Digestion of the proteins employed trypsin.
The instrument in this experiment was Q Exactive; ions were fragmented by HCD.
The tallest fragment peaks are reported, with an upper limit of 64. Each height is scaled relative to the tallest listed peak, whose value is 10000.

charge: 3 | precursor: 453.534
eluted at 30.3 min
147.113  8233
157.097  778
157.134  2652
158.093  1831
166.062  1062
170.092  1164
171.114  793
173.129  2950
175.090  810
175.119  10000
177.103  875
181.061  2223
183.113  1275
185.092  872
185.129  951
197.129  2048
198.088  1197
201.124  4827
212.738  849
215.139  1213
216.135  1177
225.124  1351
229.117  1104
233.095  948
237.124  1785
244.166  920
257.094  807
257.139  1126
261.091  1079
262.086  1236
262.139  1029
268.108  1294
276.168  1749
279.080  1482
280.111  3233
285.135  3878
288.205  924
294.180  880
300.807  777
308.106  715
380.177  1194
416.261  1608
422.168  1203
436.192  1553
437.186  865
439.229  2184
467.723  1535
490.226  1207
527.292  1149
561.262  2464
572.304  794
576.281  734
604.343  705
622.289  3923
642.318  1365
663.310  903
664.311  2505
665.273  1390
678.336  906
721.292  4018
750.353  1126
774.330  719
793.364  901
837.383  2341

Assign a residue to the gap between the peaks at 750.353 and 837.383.
The distance between the peaks is 87.030, which fits the residue mass of serine (S), 87.032.

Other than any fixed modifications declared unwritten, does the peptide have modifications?
Yes (oxidation on M2).

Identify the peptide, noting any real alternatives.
{"NM(ox)YPSSSHYTR": "near certain, 99%"}

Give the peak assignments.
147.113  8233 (unknown)
157.097  778 (unknown)
157.134  2652 (unknown)
158.093  1831 (y1-NH3)
166.062  1062 (unknown)
170.092  1164 (unknown)
171.114  793 (unknown)
173.129  2950 (unknown)
175.090  810 (unknown)
175.119  10000 (y1)
177.103  875 (unknown)
181.061  2223 (unknown)
183.113  1275 (unknown)
185.092  872 (unknown)
185.129  951 (unknown)
197.129  2048 (unknown)
198.088  1197 (b2-CH4SO)
201.124  4827 (unknown)
212.738  849 (unknown)
215.139  1213 (unknown)
216.135  1177 (unknown)
225.124  1351 (unknown)
229.117  1104 (unknown)
233.095  948 (unknown)
237.124  1785 (unknown)
244.166  920 (unknown)
257.094  807 (unknown)
257.139  1126 (unknown)
261.091  1079 (unknown)
262.086  1236 (b2)
262.139  1029 (unknown)
268.108  1294 (unknown)
276.168  1749 (y2)
279.080  1482 (unknown)
280.111  3233 (unknown)
285.135  3878 (unknown)
288.205  924 (unknown)
294.180  880 (unknown)
300.807  777 (unknown)
308.106  715 (unknown)
380.177  1194 (unknown)
416.261  1608 (unknown)
422.168  1203 (unknown)
436.192  1553 (unknown)
437.186  865 (unknown)
439.229  2184 (y3)
467.723  1535 (y8++)
490.226  1207 (unknown)
527.292  1149 (unknown)
561.262  2464 (unknown)
572.304  794 (unknown)
576.281  734 (y4)
604.343  705 (unknown)
622.289  3923 (unknown)
642.318  1365 (unknown)
663.310  903 (unknown)
664.311  2505 (unknown)
665.273  1390 (unknown)
678.336  906 (unknown)
721.292  4018 (unknown)
750.353  1126 (y6)
774.330  719 (unknown)
793.364  901 (unknown)
837.383  2341 (y7)

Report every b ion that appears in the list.
b2.

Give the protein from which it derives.
Protein SGT1 homolog (Sugt1, B0BN85), residues 246 to 256.

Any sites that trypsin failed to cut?
There are none.